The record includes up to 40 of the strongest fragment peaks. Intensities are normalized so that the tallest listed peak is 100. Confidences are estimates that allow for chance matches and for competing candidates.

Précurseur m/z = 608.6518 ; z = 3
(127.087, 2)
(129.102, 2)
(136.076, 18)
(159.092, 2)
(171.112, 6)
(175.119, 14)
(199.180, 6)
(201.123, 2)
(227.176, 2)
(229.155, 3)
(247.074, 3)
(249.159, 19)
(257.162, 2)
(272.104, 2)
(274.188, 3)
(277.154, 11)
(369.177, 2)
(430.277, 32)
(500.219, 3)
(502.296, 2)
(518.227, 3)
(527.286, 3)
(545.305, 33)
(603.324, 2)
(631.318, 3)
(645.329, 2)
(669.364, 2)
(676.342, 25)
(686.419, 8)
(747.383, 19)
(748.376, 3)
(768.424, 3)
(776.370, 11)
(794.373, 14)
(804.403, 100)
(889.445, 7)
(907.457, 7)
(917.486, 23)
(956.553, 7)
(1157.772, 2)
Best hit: LYLDGTMLIGAMDGVVR
ID confidence: 99%
Modified residues: none
Formula: C80H134N20O24S2
Calculated monoisotopic mass: 1822.9321 Da
Precursor mass error: +0.8 ppm
Explained intensity: 86%
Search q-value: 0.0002
Residues whose order the peaks leave open: L1-Y2, L3-M7, G14-V15
Fragment annotation: y8 (804.403), y5 (545.305), y4 (430.277), y6 (676.342), y9 (917.486), a2 (249.159), y7 (747.383), Imm-Y (136.076), b7 (794.373), y1 (175.119), b2 (277.154), b7-H2O (776.370), b8 (907.457), b8-H2O (889.445), int. LI-CO (199.180), int. IG (171.112), int. MD (247.074), y2 (274.188), b6-H2O (645.329), int. LI (227.176), y2-NH3 (257.162)

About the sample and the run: The sample was obtained from Paracoccus denitrificans SD1. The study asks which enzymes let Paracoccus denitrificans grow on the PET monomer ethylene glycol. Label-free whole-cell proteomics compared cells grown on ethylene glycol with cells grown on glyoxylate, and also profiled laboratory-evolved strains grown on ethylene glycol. Conditions of this sample: material: cells. Digested with trypsin. Data were collected with HCD fragmentation on Orbitrap Exploris 480.